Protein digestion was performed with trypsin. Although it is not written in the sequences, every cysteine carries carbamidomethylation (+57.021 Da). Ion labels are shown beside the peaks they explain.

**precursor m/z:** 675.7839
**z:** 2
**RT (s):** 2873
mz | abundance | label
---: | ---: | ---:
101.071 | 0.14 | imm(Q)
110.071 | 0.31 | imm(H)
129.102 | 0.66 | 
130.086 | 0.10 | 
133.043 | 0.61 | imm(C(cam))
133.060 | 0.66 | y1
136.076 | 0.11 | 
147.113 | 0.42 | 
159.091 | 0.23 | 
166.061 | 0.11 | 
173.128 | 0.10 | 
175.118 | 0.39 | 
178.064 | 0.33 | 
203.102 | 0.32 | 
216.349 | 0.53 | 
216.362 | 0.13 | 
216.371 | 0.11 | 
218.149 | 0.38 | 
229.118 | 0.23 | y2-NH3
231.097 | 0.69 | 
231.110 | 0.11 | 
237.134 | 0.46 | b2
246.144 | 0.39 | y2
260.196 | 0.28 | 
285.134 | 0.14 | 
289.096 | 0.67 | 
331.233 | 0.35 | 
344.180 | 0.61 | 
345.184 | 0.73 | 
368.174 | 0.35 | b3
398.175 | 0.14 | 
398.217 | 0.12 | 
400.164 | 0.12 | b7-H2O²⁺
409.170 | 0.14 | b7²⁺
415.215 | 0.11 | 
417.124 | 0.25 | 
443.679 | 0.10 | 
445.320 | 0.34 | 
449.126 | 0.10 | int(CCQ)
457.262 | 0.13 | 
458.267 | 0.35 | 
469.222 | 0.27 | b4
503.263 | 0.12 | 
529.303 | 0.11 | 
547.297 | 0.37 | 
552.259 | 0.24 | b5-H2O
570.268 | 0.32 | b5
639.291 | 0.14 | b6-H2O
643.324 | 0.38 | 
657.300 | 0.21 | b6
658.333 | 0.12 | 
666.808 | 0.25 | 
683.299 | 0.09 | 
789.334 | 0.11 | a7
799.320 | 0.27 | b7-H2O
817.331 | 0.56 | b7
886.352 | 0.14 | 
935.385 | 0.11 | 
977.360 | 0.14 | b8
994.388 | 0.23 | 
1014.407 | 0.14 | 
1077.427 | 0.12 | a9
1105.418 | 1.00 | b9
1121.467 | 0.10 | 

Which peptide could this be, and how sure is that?
VHMTTSCCQIN (confidence 0.99)